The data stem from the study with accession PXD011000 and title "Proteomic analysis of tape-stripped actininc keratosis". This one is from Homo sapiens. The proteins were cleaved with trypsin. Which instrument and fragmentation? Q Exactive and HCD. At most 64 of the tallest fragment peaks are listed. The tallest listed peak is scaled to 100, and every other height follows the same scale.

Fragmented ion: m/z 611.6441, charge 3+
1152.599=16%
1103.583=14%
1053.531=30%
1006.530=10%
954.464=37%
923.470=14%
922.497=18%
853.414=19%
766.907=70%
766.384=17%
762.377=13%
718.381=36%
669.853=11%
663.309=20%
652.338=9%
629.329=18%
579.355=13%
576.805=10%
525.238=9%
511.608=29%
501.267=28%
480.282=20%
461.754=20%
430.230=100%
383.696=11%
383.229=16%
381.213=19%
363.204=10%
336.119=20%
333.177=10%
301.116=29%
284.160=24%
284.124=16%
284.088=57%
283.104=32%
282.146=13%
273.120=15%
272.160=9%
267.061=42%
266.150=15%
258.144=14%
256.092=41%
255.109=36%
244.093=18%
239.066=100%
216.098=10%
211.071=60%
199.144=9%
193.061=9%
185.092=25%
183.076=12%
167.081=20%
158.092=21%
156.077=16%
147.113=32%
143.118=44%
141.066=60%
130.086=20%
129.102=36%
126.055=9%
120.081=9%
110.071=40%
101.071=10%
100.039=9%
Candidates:
1. (+57.02)-QDPPSVVVTSHQAPGEK | 0.50
2. QD(+57.02)PPSVVVTSHQAPGEK | 0.15
3. something unlisted | 0.35
The fragments leave the site open.
Neutral mass: 1831.910 Da
Interpreted peaks (first sequence):
1152.599=16% (y11)
1103.583=14% (?)
1053.531=30% (y10)
1006.530=10% (?)
954.464=37% (y9)
923.470=14% (?)
922.497=18% (?)
853.414=19% (y8)
766.907=70% (y15++)
766.384=17% (y7)
762.377=13% (b7-H2O)
718.381=36% (y14++)
669.853=11% (y13++)
663.309=20% (b6-H2O)
652.338=9% (?)
629.329=18% (y6)
579.355=13% (?)
576.805=10% (y11++)
525.238=9% (?)
511.608=29% (y15+++)
501.267=28% (y5)
480.282=20% (int. PPSVV)
461.754=20% (?)
430.230=100% (y4)
383.696=11% (y7++)
383.229=16% (int. PSVV)
381.213=19% (int. PPSV)
363.204=10% (?)
336.119=20% (?)
333.177=10% (y3)
301.116=29% (b2)
284.160=24% (int. PSV)
284.124=16% (int. PGE)
284.088=57% (b2-NH3)
283.104=32% (b2-H2O)
282.146=13% (int. PPS)
273.120=15% (a2)
272.160=9% (?)
267.061=42% (?)
266.150=15% (int. PSV-H2O)
258.144=14% (y2-H2O)
256.092=41% (?)
255.109=36% (?)
244.093=18% (?)
239.066=100% (?)
216.098=10% (?)
211.071=60% (?)
199.144=9% (int. VV)
193.061=9% (?)
185.092=25% (int. PS)
183.076=12% (?)
167.081=20% (int. PS-H2O)
158.092=21% (a1)
156.077=16% (?)
147.113=32% (y1)
143.118=44% (?)
141.066=60% (?)
130.086=20% (y1-NH3)
129.102=36% (y1-H2O)
126.055=9% (?)
120.081=9% (?)
110.071=40% (immonium H)
101.071=10% (immonium Q)
100.039=9% (?)